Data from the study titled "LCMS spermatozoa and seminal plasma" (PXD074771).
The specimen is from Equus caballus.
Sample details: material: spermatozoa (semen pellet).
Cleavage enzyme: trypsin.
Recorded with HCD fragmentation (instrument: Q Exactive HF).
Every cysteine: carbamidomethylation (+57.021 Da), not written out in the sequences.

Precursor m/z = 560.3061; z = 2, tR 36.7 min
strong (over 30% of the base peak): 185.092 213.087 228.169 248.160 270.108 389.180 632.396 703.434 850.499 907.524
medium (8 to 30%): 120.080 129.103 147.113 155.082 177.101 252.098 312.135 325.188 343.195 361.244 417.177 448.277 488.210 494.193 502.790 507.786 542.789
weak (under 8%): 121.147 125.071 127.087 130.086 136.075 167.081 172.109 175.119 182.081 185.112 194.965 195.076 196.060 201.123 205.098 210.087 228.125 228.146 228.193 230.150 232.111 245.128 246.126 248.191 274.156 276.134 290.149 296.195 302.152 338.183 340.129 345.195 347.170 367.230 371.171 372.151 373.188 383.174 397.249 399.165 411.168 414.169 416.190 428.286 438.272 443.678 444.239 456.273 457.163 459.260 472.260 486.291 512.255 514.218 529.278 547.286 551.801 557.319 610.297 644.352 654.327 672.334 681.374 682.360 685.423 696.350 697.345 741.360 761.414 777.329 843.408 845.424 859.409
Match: DPGFAALSITK
Certainty: 0.99
PTMs: none
Elemental formula: C51H82N12O16
Calculated mass: 1118.5972 Da
Precursor mass error: +0.4 ppm
Cleavages seen: 9 of 10
Peptide ends: one end was not made by the enzyme
Order not shown by the fragments: A6-L7
Peak annotations: y7 = 703.434, b3 = 270.108, a2 = 185.092, y9 = 907.524, b2 = 213.087, y6 = 632.396, a4 = 389.180, y2 = 248.160, y8 = 850.499, y10++ = 502.790, y4 = 448.277, b3-H2O = 252.098, Imm-F = 120.080, b4 = 417.177, y1 = 147.113, PG internal = 155.082, b5 = 488.210, y3 = 361.244, GF-CO internal = 177.101, AALS internal = 343.195, y1-H2O = 129.103, y1-NH3 = 130.086, b2-H2O = 195.076, PGF internal = 302.152, GF internal = 205.098, LS internal = 201.123, PGFA internal = 373.188, y2-H2O = 230.150, GFA internal = 276.134, GFAA internal = 347.170, b7 = 672.334, y7-H2O = 685.423, b4-H2O = 399.165, PG-CO internal = 127.087, FAA internal = 290.149, b8-H2O = 741.360, b7-H2O = 654.327